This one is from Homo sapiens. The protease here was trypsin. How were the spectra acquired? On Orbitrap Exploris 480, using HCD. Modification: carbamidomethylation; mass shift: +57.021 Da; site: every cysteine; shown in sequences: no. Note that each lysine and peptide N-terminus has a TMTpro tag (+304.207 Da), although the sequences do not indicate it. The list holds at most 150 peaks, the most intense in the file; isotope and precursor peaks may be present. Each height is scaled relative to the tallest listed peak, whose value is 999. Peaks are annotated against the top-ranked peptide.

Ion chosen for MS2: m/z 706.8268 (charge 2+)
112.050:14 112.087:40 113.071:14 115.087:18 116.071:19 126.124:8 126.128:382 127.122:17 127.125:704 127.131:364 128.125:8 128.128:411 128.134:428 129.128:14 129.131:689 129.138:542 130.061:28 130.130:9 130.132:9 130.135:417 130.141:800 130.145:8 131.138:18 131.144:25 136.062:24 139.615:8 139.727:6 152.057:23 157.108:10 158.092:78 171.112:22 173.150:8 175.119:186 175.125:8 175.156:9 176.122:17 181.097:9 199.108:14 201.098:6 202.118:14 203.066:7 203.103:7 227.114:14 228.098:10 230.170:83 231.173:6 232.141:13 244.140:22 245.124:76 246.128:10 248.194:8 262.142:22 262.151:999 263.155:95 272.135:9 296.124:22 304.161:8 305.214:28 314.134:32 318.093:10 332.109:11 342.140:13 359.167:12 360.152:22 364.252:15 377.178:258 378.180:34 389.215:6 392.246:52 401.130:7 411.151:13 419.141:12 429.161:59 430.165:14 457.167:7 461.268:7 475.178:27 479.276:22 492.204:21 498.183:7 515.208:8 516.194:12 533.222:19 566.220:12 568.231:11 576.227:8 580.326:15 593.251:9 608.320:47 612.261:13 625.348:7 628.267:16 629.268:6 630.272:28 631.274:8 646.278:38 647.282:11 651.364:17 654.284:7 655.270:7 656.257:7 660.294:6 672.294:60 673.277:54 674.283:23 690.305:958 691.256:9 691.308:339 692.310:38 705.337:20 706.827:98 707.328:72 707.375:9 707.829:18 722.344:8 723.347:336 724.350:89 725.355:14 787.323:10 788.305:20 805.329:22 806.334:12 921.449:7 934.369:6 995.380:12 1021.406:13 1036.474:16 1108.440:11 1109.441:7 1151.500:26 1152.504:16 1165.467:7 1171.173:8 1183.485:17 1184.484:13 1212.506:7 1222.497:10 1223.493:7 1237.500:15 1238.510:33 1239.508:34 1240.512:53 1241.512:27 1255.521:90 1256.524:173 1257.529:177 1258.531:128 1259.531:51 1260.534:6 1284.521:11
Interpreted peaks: y1 +R = 175.119, y2 +S = 262.151, y3 +D = 377.178, y4 +D = 492.204, y5 +T = 593.251, y6 +P = 690.305, y7 +D = 805.329, y8 +E = 934.369, y9 +S = 1021.406, b1 +S = 392.246, b2 +S = 479.276, b3 +E = 608.320, b4 +D = 723.347, b6 +PT = 921.449, b7 +D = 1036.474, b8 +D = 1151.500, y1-H2O = 157.108, y1-NH3 = 158.092, y2-H2O = 244.140, y2-NH3 = 245.124, y3-H2O = 359.167, y3-NH3 = 360.152, y4-NH3 = 475.178, y5-NH3 = 576.227, y6-H2O = 672.294, y6-NH3 = 673.277, y7-H2O = 787.323, y7-NH3 = 788.305, b2-H2O = 461.268, a1 = 364.252, a3 = 580.326, prec^2+ = 706.827, int(PT-CO) = 171.112, int(PT-H2O) = 181.097, int(PT) = 199.108, int(DS) = 203.066, int(DPT-H2O) = 296.124, int(DPT) = 314.134, int(DDS) = 318.093, int(SED) = 332.109, int(TDDS) = 419.141, int(SEDP) = 429.161, int(PTDDS) = 516.194, imm. R-NH3 = 112.087, intact tag = 305.214, reporter = 126.124, reporter = 126.128, reporter = 127.122, reporter = 127.125, reporter = 127.131, reporter = 128.125, reporter = 128.128, reporter = 128.134, reporter = 129.128, reporter = 129.131, reporter = 129.138, reporter = 130.130, reporter = 130.132, reporter = 130.135, reporter = 130.141, reporter = 130.145, reporter = 131.138, reporter = 131.144, y1 13C = 176.122, y2-NH3 13C = 246.128, y2 13C = 263.155, y3 13C = 378.180, int(SEDP) 13C = 430.165, y6-NH3 13C = 674.283, y6 13C = 691.308, y6 13C2 = 692.310, prec^2+ 13C = 707.328, prec^2+ 13C2 = 707.829, b4 13C = 724.350, b4 13C2 = 725.355, y7 13C = 806.334, b8 13C = 1152.504
Sequences that fit:
1. SSEDPTDDSR (very strong, 99%)
Calculated mass: 1411.6388 Da
Error: +0.2 ppm
Explained intensity: 86%
Protein: Optineurin (OPTN, Q96CV9)
Location: 121-130